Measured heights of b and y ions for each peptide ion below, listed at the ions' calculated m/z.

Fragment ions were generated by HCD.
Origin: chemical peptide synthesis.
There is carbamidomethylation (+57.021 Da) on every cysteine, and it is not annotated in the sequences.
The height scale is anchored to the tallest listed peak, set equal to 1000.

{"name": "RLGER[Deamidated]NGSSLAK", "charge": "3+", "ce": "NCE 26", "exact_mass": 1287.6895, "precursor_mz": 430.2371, "peaks": [[147.113, 540, "y1+"], [209.637, 30, "y4++"], [218.150, 300, "y2+"], [270.192, 150, "b2+"], [327.214, 130, "b3+"], [331.234, 120, "y3+"], [364.196, 1000, "b6++"], [418.266, 360, "y4+"], [456.257, 450, "b4+"], [479.739, 210, "b9++"], [481.749, 60, "y9++"], [505.298, 180, "y5+"], [510.259, 190, "y10++"], [536.281, 520, "b10++"], [562.320, 910, "y6+"], [571.799, 830, "b11++"], [613.342, 130, "b5+"], [676.362, 290, "y7+"]]}

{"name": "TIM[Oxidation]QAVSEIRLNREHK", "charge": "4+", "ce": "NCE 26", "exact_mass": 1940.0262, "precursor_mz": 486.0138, "peaks": [[147.113, 20, "y1+"], [215.139, 180, "b2+"], [284.172, 10, "y2+"], [355.881, 40, "y8+++"], [362.174, 40, "b3+"], [427.906, 30, "y10+++"], [460.928, 30, "y11+++"], [484.607, 60, "y12+++"], [490.233, 20, "b4+"], [527.294, 50, "y13+++"], [533.317, 60, "y8++"], [561.270, 40, "b5+"], [576.305, 1000, "y14+++"], [597.839, 20, "y9++"], [614.000, 40, "y15+++"], [641.355, 290, "y10++"], [690.889, 190, "y11++"], [726.408, 310, "y12++"], [790.437, 60, "y13++"]]}

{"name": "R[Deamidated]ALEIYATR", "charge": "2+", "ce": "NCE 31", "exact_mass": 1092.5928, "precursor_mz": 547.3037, "peaks": [[175.119, 80, "y1+"], [229.130, 150, "b2+"], [255.637, 20, "y4++"], [276.167, 90, "y2+"], [312.179, 30, "y5++"], [342.214, 80, "b3+"], [347.204, 280, "y3+"], [433.243, 100, "y7++"], [471.256, 20, "b4+"], [510.267, 980, "y4+"], [623.351, 1000, "y5+"], [752.394, 920, "y6+"], [865.478, 510, "y7+"], [936.515, 160, "y8+"]]}

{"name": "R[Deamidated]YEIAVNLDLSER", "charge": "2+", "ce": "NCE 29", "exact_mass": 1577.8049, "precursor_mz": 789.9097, "peaks": [[175.119, 60, "y1+"], [304.162, 30, "y2+"], [321.156, 100, "b2+"], [391.194, 90, "y3+"], [450.198, 140, "b3+"], [504.278, 140, "y4+"], [563.282, 20, "b4+"], [565.314, 20, "y10++"], [619.305, 180, "y5+"], [702.854, 10, "b12++"], [732.389, 140, "y6+"], [733.388, 30, "b6+"], [846.432, 690, "y7+"], [847.431, 270, "b7+"], [945.500, 630, "y8+"], [1016.537, 1000, "y9+"], [1129.621, 360, "y10+"], [1258.664, 330, "y11+"], [1421.727, 60, "y12+"]]}

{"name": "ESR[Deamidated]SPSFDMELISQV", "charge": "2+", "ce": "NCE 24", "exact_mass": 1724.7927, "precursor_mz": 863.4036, "peaks": [[246.145, 410, "y2+"], [333.177, 1000, "y3+"], [374.167, 110, "b3+"], [584.235, 120, "b10++"], [640.777, 190, "b11++"], [697.319, 310, "b12++"], [1167.462, 140, "b10+"], [1265.608, 420, "y11+"], [1280.546, 360, "b11+"], [1393.630, 370, "b12+"]]}

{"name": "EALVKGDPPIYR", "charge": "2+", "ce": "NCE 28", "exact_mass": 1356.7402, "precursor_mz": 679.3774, "peaks": [[175.119, 40, "y1+"], [201.087, 110, "b2+"], [314.171, 250, "b3+"], [413.239, 60, "b4+"], [473.261, 130, "y8++"], [522.795, 80, "y9++"], [579.338, 50, "y10++"], [614.856, 20, "y11++"], [645.372, 1000, "y5+"], [713.383, 340, "b7+"], [760.399, 20, "y6+"], [817.420, 180, "y7+"], [945.515, 200, "y8+"], [1044.584, 30, "y9+"]]}

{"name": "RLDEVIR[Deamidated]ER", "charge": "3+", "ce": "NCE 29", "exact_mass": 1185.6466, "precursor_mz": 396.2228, "peaks": [[175.119, 150, "y1+"], [270.192, 20, "b2+"], [287.669, 30, "y4++"], [304.162, 170, "y2+"], [385.219, 310, "b3+"], [461.247, 240, "y3+"], [514.262, 1000, "b4+"], [574.331, 240, "y4+"], [613.330, 490, "b5+"], [726.414, 30, "b6+"]]}